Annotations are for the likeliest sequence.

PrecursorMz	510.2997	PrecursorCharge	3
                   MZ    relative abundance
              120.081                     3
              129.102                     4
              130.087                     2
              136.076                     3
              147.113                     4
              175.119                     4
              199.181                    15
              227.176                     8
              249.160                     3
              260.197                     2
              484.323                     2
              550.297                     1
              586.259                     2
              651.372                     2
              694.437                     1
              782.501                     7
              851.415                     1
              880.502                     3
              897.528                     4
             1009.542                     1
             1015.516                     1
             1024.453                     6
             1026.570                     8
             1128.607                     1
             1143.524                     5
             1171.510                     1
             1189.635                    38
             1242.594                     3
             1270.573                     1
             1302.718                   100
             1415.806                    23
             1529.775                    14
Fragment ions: {"136.076": "imm. Y", "175.119": "y1", "199.181": "a2", "227.176": "b2", "484.323": "y4", "694.437": "y6-NH3", "782.501": "y7", "880.502": "y8-NH3", "897.528": "y8", "1009.542": "y9-NH3", "1026.570": "y9", "1189.635": "y10", "1302.718": "y11", "1415.806": "y12"}
Peptide: LLLYEDAARPVLR
How sure: 0.99
Formula: C70H117N19O19 | Calculated monoisotopic mass: 1527.8773 Da | Error: -0.0 ppm | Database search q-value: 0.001 | Neutral mass: 1527.877 Da | Order not fixed by the main ion series: A7-R9, P10-L12

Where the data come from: Species listed for the study: Spodoptera frugiperda and Trichoplusia ni. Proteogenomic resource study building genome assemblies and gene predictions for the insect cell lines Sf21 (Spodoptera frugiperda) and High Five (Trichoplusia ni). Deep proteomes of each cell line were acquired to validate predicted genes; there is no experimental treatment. Sample details: strain: High Five; material: cells; extract: tryptic peptides, high pH reversed-phase prefractionated; method: MaxQuant Andromeda peak list, HCD FTMS. Protease: trypsin. Where isotope peaks gave a fragment's charge, it was converted to its singly charged m/z.